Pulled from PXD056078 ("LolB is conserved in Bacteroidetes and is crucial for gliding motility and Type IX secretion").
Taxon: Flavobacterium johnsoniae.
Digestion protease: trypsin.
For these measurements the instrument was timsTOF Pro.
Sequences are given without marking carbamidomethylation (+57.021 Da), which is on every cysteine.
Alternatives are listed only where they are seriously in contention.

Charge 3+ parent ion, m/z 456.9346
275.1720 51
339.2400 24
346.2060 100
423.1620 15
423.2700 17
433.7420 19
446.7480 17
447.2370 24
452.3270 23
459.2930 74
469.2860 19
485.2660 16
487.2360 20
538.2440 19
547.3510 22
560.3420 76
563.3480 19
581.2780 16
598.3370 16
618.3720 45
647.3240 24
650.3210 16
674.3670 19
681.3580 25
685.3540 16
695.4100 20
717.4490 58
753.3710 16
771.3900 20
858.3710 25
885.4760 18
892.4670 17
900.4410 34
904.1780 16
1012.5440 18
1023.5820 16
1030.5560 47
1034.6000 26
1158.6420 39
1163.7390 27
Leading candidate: PIKIENNTIAGAK - almost certain, 99%
PTMs: none | Chemical formula: C60H105N17O19 | Precursor mass error: +3.4 ppm | Share of listed intensity explained: 50% | Backbone bonds with an ion: 8 of 12 | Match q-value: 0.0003 | Species: Flavobacterium johnsoniae | Neutral mass: 1367.782 Da | Residues whose order the peaks leave open: P1-I2, E5-N6, G11-K13
Peak annotations: 275.1720 (y_3), 339.2400 (b_3), 346.2060 (y_4), 446.7480 (b_8-H2O++), 447.2370 (b_8-NH3++), 452.3270 (b_4), 459.2930 (y_5), 560.3420 (y_6), 695.4100 (b_6), 900.4410 (y_9-NH3), 1012.5440 (y_10-H2O), 1023.5820 (b_9), 1030.5560 (y_10), 1158.6420 (y_11)